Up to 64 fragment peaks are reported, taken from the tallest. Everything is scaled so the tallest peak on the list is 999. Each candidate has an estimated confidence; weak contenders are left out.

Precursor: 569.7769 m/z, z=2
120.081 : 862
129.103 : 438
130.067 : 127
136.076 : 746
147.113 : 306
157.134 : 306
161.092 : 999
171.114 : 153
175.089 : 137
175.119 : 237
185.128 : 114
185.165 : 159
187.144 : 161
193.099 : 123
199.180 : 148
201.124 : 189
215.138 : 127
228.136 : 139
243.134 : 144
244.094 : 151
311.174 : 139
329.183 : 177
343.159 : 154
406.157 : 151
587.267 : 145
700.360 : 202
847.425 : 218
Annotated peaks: y2 +AA 161.092; b2 +LT 215.138; b3 +N 329.183; b6 +LEE 700.360; b7 +F 847.425; b3-H2O 311.174; a2 187.144; internal NL 228.136; internal LE 243.134; F immonium 120.081
Peptide matches:
* LTNLEEFMAA [0.99]
Theoretical neutral mass: 1137.5376 Da
Intensity explained: 46%
Source protein: Protein flightless-1 homolog (FLII, Q13045)
Location: 316-325
Measured neutral mass: 1137.539 Da
Residues the ladder does not order: L1-T2, L4-E6

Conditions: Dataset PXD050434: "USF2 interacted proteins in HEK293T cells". In terms of species, the sample is from Homo sapiens. The sample: strain: HEK293T; material: cells; genotype: overexpression of GFP-USF2; treatment: GFP-Trap pull-down (bait GFP-USF2); extract: GFP-Trap eluate. The proteins had been digested by trypsin. Run on Orbitrap Exploris 240, fragmented with HCD.